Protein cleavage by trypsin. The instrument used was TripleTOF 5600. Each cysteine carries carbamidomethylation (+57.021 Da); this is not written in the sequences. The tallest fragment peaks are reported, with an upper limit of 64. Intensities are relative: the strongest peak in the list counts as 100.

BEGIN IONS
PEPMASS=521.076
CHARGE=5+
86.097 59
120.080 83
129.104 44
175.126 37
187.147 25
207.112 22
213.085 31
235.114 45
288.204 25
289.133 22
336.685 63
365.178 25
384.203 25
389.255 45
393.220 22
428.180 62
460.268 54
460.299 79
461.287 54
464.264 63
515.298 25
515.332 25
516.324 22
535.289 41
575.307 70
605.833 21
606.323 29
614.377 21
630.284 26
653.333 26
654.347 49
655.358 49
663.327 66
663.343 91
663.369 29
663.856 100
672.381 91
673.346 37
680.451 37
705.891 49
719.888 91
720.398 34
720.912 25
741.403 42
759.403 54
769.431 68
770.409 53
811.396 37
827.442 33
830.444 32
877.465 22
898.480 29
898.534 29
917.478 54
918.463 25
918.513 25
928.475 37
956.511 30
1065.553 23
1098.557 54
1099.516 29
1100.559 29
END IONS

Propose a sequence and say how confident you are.
KVTSVVFHPSQDLVFSASPDATIR
Chance of being right: 99%

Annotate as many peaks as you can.
- 86.097: Imm-L/I
- 120.080: Imm-F
- 213.085: int(PD)
- 288.204: y2
- 336.685: y6++
- 384.203: int(VFH)
- 389.255: y3
- 428.180: int(PSQD)
- 575.307: y5
- 605.833: b11++
- 614.377: b6
- 654.347: y6-H2O
- 663.327: y18+++
- 663.343: b12++
- 719.888: b13++
- 741.403: y7-H2O
- 759.403: y7
- 769.431: b14++
- 830.444: y8
- 877.465: b16-H2O++
- 917.478: y9
- 956.511: b18-H2O++
- 1065.553: b10-NH3
- 1098.557: b21-NH3++

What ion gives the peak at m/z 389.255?
The peak at m/z 389.255 comes from y3, that is, the last 3 residues (TIR), charge 1+.

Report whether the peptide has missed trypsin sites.
1 missed: after K1.

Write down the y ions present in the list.
y2, y3, y5, y6, y7, y8, y9 and y18.